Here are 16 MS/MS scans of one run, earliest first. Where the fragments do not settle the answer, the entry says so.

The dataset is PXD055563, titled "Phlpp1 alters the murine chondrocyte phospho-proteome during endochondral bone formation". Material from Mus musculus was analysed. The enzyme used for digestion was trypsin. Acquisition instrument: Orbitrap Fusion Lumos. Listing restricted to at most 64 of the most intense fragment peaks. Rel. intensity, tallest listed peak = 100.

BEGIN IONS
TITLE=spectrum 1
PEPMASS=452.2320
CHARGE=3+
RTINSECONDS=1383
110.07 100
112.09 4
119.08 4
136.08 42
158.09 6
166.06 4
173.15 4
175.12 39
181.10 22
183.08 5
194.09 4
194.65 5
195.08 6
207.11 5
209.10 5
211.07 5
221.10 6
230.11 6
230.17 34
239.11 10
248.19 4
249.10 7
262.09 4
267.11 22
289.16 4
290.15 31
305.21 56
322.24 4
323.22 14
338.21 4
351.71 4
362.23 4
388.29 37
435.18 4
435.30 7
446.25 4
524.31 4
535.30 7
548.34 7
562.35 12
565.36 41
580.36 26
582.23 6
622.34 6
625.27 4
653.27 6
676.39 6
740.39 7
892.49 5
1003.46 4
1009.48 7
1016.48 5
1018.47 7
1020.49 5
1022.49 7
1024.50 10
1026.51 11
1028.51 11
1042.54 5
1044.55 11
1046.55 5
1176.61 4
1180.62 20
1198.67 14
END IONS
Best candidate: HEWEAHNK[TMTpro], probability 95%
Modified residues: a TMTpro tag on K8 | Formula: C54[13C]7H88N16[15N]2O17 | Calculated monoisotopic mass: 1353.6750 Da | Explained intensity: 34% | Source protein: Spectrin beta chain, non-erythrocytic 1 (Sptbn1, Q62261) | Location: 2207-2214 | Neutral mass: 1353.674 Da
Peak labels: y2 +NK[TMTpro] = 565.36; y3++ +H = 351.71; b2 +HE = 267.11; b4 +WE = 582.23; b5 +A = 653.27; y2-NH3 = 548.34; b2-H2O = 249.10; b3-H2O = 435.18; a2 = 239.11; a5 = 625.27; imm(H) = 110.07; tag ion = 305.21

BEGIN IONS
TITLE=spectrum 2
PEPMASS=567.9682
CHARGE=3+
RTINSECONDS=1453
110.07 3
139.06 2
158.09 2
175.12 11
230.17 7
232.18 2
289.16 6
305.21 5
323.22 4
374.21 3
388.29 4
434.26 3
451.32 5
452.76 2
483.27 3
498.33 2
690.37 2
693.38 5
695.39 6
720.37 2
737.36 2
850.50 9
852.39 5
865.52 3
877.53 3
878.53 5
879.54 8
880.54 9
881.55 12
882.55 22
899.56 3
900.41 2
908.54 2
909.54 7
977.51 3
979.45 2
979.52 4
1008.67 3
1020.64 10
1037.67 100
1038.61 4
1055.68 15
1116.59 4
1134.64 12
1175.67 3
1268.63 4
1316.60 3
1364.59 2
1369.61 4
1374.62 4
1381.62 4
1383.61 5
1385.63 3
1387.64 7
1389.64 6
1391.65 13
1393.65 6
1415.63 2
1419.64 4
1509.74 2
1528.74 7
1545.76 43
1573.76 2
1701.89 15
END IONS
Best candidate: [TMTpro]-ESSEN[Deamidated]K[TMTpro]ENR, probability 70%
Neutral mass: 1700.883 Da
Peak labels: y1 +R = 175.12; y2 +N = 289.16; y4 +K[TMTpro]E = 850.50; y5++ +N[Deamidated] = 483.27; y8 +SSE = 1268.63; b1 +[TMTpro]-E = 434.26; b4 +SSE = 737.36; b5 +N[Deamidated] = 852.39; y1-NH3 = 158.09; precursor = 1701.89; tag ion = 305.21

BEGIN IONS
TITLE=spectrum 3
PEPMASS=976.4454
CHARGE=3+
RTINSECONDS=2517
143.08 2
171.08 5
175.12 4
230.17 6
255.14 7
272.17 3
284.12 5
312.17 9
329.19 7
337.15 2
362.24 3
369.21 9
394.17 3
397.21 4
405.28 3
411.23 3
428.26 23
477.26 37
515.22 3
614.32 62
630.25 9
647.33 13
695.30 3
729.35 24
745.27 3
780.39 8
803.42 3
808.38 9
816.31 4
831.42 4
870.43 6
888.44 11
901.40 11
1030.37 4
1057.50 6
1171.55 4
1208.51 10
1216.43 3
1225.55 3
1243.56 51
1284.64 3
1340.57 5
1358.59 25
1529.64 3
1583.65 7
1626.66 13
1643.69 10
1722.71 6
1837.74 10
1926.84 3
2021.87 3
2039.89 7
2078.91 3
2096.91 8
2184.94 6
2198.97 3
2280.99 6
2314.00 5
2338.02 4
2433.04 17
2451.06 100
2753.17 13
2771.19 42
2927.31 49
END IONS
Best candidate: [TMTpro]-GDP[Oxidation]GPSGP[Oxidation]P[Oxidation]GIP[Oxidation]GDDGERGDDGEVGPR, probability 75%
Neutral mass: 2926.314 Da
Peak labels: y1 +R = 175.12; y2 +P = 272.17; y3 +G = 329.19; y4 +V = 428.26; y6 +GE = 614.32; y7 +D = 729.35; y9 +GD = 901.40; y10 +R = 1057.50; y12 +GE = 1243.56; y13 +D = 1358.59; y16 +P[Oxidation]GD = 1643.69; y19 +P[Oxidation]GI = 1926.84; y20 +P[Oxidation] = 2039.89; y21 +G = 2096.91; y23 +PS = 2280.99; y24 +G = 2338.02; y25 +P[Oxidation] = 2451.06; b1 +[TMTpro]-G = 362.24; b2 +D = 477.26; b4 +P[Oxidation]G = 647.33; b6 +PS = 831.42; b7 +G = 888.44; b10 +P[Oxidation]P[Oxidation]G = 1171.55; b11 +I = 1284.64; b20 = 2198.97; b21 +D = 2314.00; y2-NH3 = 255.14; y3-NH3 = 312.17; y4-NH3 = 411.23; y12-H2O = 1225.55; y13-H2O = 1340.57; y16-NH3 = 1626.66; y20-H2O = 2021.87; y21-H2O = 2078.91; y25-H2O = 2433.04; b7-H2O = 870.43; a6 = 803.42; precursor = 2927.31; internal-P[Oxidation]G-CO = 143.08; internal-P[Oxidation]G = 171.08; internal-GP[Oxidation]P[Oxidation] = 284.12; internal-P[Oxidation]P[Oxidation]GI = 397.21

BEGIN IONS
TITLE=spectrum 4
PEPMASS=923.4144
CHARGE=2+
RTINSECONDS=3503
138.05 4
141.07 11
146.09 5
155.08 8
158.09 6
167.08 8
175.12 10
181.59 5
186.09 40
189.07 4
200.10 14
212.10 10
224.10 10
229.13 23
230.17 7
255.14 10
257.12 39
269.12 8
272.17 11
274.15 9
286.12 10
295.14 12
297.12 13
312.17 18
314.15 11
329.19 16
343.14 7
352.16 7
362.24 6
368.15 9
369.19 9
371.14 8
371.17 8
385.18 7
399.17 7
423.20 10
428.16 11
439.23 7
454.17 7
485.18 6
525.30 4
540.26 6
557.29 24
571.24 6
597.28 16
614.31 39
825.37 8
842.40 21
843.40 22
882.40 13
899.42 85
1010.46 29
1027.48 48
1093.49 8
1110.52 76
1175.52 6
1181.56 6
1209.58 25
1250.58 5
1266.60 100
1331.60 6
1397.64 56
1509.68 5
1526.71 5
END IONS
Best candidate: AGGAQM[Oxidation]GVMQGPMGPMGPR, probability 70%; alternatively AGGAQMGVM[Oxidation]QGPMGPMGPR, probability 30%
Too few site-determining ions to place the modification firmly.
Source protein: Collagen alpha-1(II) chain (Col2a1, P28481) | Location: 191-209 | Neutral mass: 1844.814 Da
Peak labels (first sequence): y1 +R = 175.12; y2 +P = 272.17; y3 +G = 329.19; y5 +PM = 557.29; y6 +G = 614.31; y8 +PM = 842.40; y9 +G = 899.42; y10 +Q = 1027.48; b3 +AGG = 186.09; b4 +A = 257.12; b5 +Q = 385.18; y2-NH3 = 255.14; y3-NH3 = 312.17; y5-NH3 = 540.26; y6-NH3 = 597.28; y8-NH3 = 825.37; y9-NH3 = 882.40; y10-NH3 = 1010.46; y14-CH4SO = 1397.64; b5-NH3 = 368.15; a3 = 158.09; a4 = 229.13; internal-GP = 155.08; internal-MG = 189.07; internal-AQ = 200.10; internal-GPM = 286.12; internal-GGAQ = 314.15; internal-GPMG = 343.14; internal-PMGPMG = 571.24; y8 13C = 843.40

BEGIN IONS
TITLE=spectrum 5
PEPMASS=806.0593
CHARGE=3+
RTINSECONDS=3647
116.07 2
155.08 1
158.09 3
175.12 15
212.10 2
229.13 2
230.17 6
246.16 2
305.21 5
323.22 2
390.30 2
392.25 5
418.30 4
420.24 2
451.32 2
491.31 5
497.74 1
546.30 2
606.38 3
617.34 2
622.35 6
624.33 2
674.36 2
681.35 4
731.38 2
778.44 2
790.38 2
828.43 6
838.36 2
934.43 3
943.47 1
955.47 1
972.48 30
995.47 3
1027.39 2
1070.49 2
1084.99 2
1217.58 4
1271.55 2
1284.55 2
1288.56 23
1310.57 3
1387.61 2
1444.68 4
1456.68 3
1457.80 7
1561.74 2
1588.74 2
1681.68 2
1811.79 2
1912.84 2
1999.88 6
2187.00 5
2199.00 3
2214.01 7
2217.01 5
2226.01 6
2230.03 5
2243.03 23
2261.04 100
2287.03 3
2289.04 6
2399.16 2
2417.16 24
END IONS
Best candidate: [TMTpro]-LSTLGSGGESGGDGSPGGAGATAAR with a sodium ion in place of a proton (+21.982 Da); the site is not settled, probability 40%
Neutral mass: 2415.156 Da
Peak labels: y1 +R = 175.12; y2 +A = 246.16; y6 = 546.30; y7 +A = 617.34; y8 +G = 674.36; y9 +G = 731.38; y10 +P = 828.43; y12 +GS = 972.48; b1 +[TMTpro]-L = 418.30; b3 +ST = 606.38; b13 = 1444.68; b15 +GS = 1588.74; y1-NH3 = 158.09; y2-NH3 = 229.13; y13-NH3 = 1070.49; y16-NH3 = 1271.55; a1 = 390.30; internal-PGG = 212.10; tag ion = 305.21

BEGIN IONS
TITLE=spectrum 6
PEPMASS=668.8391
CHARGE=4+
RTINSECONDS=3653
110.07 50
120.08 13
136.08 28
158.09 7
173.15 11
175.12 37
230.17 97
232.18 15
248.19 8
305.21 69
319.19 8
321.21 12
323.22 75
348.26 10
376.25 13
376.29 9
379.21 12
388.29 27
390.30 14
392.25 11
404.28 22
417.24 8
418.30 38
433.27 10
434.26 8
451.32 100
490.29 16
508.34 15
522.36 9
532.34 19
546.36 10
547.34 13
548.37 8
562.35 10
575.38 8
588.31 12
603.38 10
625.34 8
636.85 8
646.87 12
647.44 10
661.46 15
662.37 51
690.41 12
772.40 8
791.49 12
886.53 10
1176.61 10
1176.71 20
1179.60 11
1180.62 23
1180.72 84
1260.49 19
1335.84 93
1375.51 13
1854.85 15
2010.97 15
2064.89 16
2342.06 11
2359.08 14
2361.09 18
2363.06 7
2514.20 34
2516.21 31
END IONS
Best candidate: [TMTpro]-IEDVGSDEEDDSGK[TMTpro]DK[TMTpro], carrying a sodium ion in place of a proton (+21.982 Da) at an undetermined site, probability 40%
Neutral mass: 2671.327 Da
Peak labels: y1 +K[TMTpro] = 451.32; y13 = 2010.97; b1 +[TMTpro]-I = 418.30; b2 +E = 547.34; b3 +D = 662.37; a1 = 390.30; tag ion = 305.21

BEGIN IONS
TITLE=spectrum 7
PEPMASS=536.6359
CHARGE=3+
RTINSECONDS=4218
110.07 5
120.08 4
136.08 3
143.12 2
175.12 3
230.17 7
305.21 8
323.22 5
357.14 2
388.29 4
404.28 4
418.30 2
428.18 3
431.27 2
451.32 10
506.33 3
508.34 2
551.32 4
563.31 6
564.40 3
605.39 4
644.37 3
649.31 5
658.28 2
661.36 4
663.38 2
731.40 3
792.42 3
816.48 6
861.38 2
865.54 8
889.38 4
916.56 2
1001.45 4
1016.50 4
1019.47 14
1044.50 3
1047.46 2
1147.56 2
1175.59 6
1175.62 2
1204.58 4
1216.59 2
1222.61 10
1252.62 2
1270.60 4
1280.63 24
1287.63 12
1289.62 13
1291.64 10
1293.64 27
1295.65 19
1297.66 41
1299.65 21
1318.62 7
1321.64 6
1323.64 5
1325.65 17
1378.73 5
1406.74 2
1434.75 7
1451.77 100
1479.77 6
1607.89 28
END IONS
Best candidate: [TMTpro]-QMVETELK[TMTpro] with a sodium ion in place of a proton (+21.982 Da) (unlocalised), probability 40%
Neutral mass: 1606.886 Da
Peak labels: y1 +K[TMTpro] = 451.32; y2 +L = 564.40; y4 +TE[Cation:Na] = 816.48; y7 +MVE = 1175.62; b3 +[TMTpro]-QMV = 663.38; b4 +E = 792.42; b6 +TE[Cation:Na] = 1044.50; a6 = 1016.50; precursor = 1607.89; tag ion = 305.21

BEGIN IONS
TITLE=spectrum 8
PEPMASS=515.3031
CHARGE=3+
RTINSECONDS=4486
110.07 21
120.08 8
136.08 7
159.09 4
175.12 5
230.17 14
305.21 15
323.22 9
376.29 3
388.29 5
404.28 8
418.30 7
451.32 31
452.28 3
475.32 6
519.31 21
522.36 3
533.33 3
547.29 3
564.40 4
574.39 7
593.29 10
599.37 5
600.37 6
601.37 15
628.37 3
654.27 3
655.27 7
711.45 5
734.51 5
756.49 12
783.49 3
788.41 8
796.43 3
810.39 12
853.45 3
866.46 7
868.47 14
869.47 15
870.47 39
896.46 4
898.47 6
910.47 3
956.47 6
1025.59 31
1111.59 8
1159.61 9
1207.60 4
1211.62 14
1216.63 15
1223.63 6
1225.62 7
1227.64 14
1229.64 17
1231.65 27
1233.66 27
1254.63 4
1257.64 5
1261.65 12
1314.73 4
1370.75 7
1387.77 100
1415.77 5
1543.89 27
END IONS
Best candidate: [TMTpro]-VDGPDVALK[TMTpro] plus a sodium ion in place of a proton (+21.982 Da), site not determined, probability 90%
Source protein: Protein transport protein Sec31A (Sec31a, Q3UPL0) | Location: 510-518 | Neutral mass: 1542.887 Da
Peak labels: y1 +K[TMTpro] = 451.32; y2 +L = 564.40; y4 +VA = 734.51; y7 +GPD[Cation:Na] = 1025.59; b1 +[TMTpro]-V = 404.28; b2 +D = 519.31; b5 +GPD[Cation:Na] = 810.39; a1 = 376.29; precursor = 1543.89; tag ion = 305.21

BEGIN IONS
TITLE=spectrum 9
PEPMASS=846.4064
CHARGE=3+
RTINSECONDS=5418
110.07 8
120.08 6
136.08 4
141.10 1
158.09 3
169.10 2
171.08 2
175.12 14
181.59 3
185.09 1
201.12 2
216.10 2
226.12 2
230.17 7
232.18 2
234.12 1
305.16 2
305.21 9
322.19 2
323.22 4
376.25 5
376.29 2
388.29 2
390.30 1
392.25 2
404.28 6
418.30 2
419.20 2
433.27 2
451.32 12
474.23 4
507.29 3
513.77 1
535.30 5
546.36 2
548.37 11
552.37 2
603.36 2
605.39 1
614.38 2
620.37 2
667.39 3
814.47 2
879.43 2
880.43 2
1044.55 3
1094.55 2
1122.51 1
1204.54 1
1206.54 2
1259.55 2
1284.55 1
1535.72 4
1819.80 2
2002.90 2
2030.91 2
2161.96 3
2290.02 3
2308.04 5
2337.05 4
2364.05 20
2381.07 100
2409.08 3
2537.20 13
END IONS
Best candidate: [TMTpro]-AMLSGPGQFAENETNEVNFR with a sodium ion in place of a proton (+21.982 Da) (unlocalised), probability 40%
Neutral mass: 2536.197 Da
Peak labels: y1 +R = 175.12; y2 +F = 322.19; y4 +VN = 535.30; y7 +TNE = 879.43; y9 +NE = 1122.51; y18 = 2030.91; y19 +M = 2161.96; b1 +[TMTpro]-A = 376.25; b2 +M = 507.29; b3 +L = 620.37; b16 = 2002.90; y1-NH3 = 158.09; y2-NH3 = 305.16; y3-NH3 = 419.20; precursor = 2537.20; imm(F) = 120.08; tag ion = 305.21; y7 13C = 880.43

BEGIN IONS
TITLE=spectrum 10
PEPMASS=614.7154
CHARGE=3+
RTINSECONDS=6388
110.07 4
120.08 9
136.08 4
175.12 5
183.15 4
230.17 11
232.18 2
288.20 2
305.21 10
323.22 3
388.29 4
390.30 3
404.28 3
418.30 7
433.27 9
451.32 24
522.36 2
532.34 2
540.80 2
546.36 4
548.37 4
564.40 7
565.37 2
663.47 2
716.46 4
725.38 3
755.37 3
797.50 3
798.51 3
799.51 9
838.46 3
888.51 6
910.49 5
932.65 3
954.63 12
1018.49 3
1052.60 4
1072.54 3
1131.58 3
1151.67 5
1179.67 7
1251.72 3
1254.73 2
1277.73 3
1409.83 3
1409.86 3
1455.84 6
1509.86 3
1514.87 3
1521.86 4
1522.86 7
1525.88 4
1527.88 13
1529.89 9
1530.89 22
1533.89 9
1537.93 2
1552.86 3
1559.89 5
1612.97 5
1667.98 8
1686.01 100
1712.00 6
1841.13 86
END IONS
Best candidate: [TMTpro]-QVQIDGLVVLK[TMTpro] plus a sodium ion in place of a proton (+21.982 Da), site not determined, probability 40%
Neutral mass: 1841.124 Da
Peak labels: y1 +K[TMTpro] = 451.32; y2 +L = 564.40; y3 +V = 663.47; y6 +GLV = 932.65; y10 = 1409.86; b1 +[TMTpro]-Q = 433.27; b2 +V = 532.34; b5 +QID[Cation:Na] = 910.49; b8 +GLV = 1179.67; a8 = 1151.67; tag ion = 305.21

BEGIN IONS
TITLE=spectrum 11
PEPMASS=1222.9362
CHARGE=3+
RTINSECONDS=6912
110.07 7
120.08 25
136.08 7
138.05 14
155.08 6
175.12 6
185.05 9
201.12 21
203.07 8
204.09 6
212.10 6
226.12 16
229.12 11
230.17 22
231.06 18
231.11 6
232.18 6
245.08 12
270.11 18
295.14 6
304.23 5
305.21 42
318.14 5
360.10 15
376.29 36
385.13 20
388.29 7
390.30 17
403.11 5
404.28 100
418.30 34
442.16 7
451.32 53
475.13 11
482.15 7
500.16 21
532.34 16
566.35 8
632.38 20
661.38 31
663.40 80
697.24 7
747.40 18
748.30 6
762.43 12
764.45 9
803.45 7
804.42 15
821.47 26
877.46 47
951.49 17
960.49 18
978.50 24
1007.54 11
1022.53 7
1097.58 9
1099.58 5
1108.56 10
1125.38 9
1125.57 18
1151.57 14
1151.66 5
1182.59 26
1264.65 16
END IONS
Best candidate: [TMTpro]-VPMN[Deamidated]GFAELYGSNGPQSFTVEQWGTPDK[TMTpro] as its M+1 isotope, probability 90%
Modified residues: a TMTpro tag on the N-terminus, deamidation on N4 and a TMTpro tag on K28 | Formula: C153[13C]14H247N35[15N]4O51S | Calculated monoisotopic mass: 3664.8005 Da | Explained intensity: 51% | Source protein: E3 ubiquitin-protein ligase NEDD4 (Nedd4, P46935) | Location: 820-847 | Neutral mass: 3665.787 Da (M+1 peak)
Peak labels: y1 +K[TMTpro] = 451.32; y2 +D = 566.35; y3 +P = 663.40; y4 +T = 764.45; y5 +G = 821.47; y6 +W = 1007.54; b1 +[TMTpro]-V = 404.28; b3 +PM = 632.38; b4 +N[Deamidated] = 747.40; b5 +G = 804.42; b6 +F = 951.49; b7 +A = 1022.53; b8 +E = 1151.57; b9 +L = 1264.65; y5-H2O = 803.45; a1 = 376.29; internal-GP = 155.08; internal-TV = 201.12; internal-PQ = 226.12; internal-VE = 229.12; imm(F) = 120.08; imm(Y) = 136.08; tag ion = 305.21

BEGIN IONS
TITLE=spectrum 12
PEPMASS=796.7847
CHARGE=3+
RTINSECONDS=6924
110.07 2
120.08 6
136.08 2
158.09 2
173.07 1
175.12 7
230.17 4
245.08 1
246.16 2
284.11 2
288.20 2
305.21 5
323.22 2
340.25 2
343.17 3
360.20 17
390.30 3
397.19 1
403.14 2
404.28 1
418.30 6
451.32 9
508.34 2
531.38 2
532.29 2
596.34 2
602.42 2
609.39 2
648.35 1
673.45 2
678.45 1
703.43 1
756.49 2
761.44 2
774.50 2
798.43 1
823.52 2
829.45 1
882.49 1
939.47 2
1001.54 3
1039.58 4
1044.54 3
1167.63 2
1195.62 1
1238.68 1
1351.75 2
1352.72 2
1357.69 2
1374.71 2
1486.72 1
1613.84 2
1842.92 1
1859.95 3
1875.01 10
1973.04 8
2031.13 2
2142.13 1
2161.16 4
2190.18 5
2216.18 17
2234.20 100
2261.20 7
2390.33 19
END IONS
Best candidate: [TMTpro]-ILAATIDN[Deamidated]SRVVLEIDNAR, probability 90%
Modified residues: a TMTpro tag on the N-terminus and deamidation on N8 | Formula: C97[13C]7H179N27[15N]2O34 | Calculated monoisotopic mass: 2387.3345 Da | Explained intensity: 17% | Source protein: Keratin, type I cytoskeletal 15 (Krt15, Q61414) | Location: 160-178 | Neutral mass: 2387.332 Da
Peak labels: y1 +R = 175.12; y2 +A = 246.16; y3 +N = 360.20; b1 +[TMTpro]-I = 418.30; b2 +L = 531.38; b3 +A = 602.42; b4 +A = 673.45; b5 +T = 774.50; y1-NH3 = 158.09; y3-NH3 = 343.17; b5-H2O = 756.49; a1 = 390.30; tag ion = 305.21

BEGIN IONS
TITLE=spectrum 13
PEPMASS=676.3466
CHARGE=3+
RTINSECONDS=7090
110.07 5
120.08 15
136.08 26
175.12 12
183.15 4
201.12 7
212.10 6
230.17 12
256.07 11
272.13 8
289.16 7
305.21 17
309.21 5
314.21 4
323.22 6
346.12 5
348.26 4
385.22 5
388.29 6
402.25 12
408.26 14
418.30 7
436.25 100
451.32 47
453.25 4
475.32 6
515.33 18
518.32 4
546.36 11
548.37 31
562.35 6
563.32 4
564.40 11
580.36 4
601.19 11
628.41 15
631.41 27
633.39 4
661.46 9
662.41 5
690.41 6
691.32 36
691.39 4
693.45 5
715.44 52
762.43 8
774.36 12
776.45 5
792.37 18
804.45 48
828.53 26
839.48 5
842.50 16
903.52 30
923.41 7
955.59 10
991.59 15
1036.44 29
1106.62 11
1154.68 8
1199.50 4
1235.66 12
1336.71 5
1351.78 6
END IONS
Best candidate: [TMTpro]-MP[Oxidation]C[Carbamidomethyl]T[Dehydrated]EDYLSLILNR, probability 85%
Modified residues: a TMTpro tag on the N-terminus, oxidation on P2, carbamidomethylation on C3 and dehydration on T4 | Formula: C82[13C]7H144N20[15N]2O27S2 | Calculated monoisotopic mass: 2026.0188 Da | Explained intensity: 52% | Source protein: Albumin (ALB, P02769) | Location: 469-482 | Neutral mass: 2026.018 Da
Peak labels: y1 +R = 175.12; y2 +N = 289.16; y3 +L = 402.25; y4 +I = 515.33; y5 +L = 628.41; y6 +S = 715.44; y7 +L = 828.53; y8 +Y = 991.59; y9 +D = 1106.62; y10 +E = 1235.66; b1 +[TMTpro]-M = 436.25; b4 +P[Oxidation]C[Carbamidomethyl]T[Dehydrated] = 792.37; b6 +ED = 1036.44; b7 +Y = 1199.50; y2-NH3 = 272.13; y3-NH3 = 385.22; b3-H2O = 691.32; b4-H2O = 774.36; a1 = 408.26; internal-LS = 201.12; internal-LSL = 314.21; internal-P[Oxidation]C[Carbamidomethyl]T[Dehydrated]ED = 601.19; imm(Y) = 136.08; tag ion = 305.21

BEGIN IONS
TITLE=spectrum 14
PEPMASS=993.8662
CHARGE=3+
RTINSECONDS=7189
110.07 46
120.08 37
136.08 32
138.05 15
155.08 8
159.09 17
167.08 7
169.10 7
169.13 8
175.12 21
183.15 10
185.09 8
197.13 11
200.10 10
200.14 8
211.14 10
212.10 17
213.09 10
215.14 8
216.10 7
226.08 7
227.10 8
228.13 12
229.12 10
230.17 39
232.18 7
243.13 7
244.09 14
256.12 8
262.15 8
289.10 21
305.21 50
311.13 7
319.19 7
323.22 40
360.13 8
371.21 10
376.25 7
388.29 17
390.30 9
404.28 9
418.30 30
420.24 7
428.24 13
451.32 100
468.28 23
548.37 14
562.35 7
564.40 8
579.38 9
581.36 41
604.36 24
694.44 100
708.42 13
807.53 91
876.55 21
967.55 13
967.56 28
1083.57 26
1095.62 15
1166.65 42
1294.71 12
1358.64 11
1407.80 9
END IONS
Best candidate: [TMTpro]-YLLLC[Carbamidomethyl]QAQLLVYENEDEQK[TMTpro] as its M+2 isotope, probability 99%
Modified residues: a TMTpro tag on the N-terminus, carbamidomethylation on C5 and a TMTpro tag on K19 | Formula: C121[13C]14H215N27[15N]4O41S | Calculated monoisotopic mass: 2976.5764 Da | Explained intensity: 52% | Source protein: Pleckstrin homology domain-containing family O member 2 (Plekho2, Q8K124) | Location: 40-58 | Neutral mass: 2978.577 Da (M+2 peak)
Peak labels: y1 +K[TMTpro] = 451.32; y2 +Q = 579.38; y3 +E = 708.42; y8 = 1358.64; b1 +[TMTpro]-Y = 468.28; b2 +L = 581.36; b3 +L = 694.44; b4 +L = 807.53; b5 +C[Carbamidomethyl] = 967.56; b6 +Q = 1095.62; b7 +A = 1166.65; b8 +Q = 1294.71; b9 +L = 1407.80; y2-NH3 = 562.35; internal-QA = 200.10; internal-EN-CO = 216.10; internal-EN-H2O = 226.08; internal-EN = 244.09; internal-C[Carbamidomethyl]Q = 289.10; internal-C[Carbamidomethyl]QA = 360.13; imm(Y) = 136.08; tag ion = 305.21

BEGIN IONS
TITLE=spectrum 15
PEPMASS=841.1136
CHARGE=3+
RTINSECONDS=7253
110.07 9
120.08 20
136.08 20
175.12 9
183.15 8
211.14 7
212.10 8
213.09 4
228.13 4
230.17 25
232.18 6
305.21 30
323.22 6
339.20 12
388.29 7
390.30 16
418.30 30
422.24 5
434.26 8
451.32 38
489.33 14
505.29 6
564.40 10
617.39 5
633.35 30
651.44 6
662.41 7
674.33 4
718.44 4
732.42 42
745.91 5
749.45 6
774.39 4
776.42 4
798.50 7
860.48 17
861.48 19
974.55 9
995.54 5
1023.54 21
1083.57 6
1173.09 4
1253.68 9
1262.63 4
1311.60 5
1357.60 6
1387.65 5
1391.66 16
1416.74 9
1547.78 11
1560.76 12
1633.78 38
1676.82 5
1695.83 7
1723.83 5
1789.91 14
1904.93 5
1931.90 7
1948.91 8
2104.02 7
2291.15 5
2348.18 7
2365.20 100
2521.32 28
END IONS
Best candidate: no reliable match
Neutral mass: 2520.319 Da

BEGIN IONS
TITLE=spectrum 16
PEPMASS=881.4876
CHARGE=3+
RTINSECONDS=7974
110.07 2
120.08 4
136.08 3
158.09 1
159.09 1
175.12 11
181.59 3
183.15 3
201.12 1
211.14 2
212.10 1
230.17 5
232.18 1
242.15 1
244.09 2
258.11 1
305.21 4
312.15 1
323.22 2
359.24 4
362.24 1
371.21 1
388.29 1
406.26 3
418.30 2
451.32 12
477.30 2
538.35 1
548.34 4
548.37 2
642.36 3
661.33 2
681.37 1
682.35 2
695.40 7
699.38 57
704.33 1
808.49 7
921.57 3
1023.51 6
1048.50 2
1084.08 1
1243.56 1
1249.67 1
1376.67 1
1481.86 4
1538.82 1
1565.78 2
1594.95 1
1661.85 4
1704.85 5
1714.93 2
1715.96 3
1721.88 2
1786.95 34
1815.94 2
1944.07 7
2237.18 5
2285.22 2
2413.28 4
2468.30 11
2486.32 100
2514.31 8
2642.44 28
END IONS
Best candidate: none found
Neutral mass: 2641.441 Da